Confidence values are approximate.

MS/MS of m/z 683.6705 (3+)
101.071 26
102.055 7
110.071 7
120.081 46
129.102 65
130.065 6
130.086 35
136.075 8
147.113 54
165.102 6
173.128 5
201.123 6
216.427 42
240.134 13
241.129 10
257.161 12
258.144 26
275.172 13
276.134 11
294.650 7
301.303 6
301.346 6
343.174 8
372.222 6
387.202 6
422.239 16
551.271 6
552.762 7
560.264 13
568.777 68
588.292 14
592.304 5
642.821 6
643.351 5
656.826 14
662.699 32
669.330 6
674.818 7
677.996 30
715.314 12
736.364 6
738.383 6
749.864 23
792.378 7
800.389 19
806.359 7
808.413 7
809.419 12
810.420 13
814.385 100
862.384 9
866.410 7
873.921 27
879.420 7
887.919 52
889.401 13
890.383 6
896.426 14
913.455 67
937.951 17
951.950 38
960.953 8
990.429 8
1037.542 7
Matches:
1. TRQVCPLDNREWEFQK (99%)
Chemical formula: C89H137N27O27S; Calculated monoisotopic mass: 2047.9898 Da; Protein's organism: Mus musculus; Neutral mass: 2047.990 Da
Marked peaks:
101.071: immonium Q
102.055: immonium E
120.081: immonium F
129.102: y1-18
130.086: y1-17
147.113: y1
241.129: b2-17
257.161: y2-18
258.144: y2-17
275.172: y2
276.134: internal FQ
294.650: b5^2+
343.174: b6^2+
422.239: y3
560.264: y8-17^2+
568.777: y8^2+
588.292: b5
592.304: b10^2+
656.826: b11^2+
677.996: precursor-17^3+
749.864: b12^2+
814.385: b13^2+
866.410: y6
887.919: b14^2+
896.426: y14^2+
913.455: b8
951.950: b15^2+

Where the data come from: Taxon: Mus musculus. Sample details: strain: C57BL/10J; extract: SDS lysate, MED FASP LysC and trypsin digest. Protein cleavage by trypsin. Spectra were recorded on Q Exactive HF using HCD fragmentation.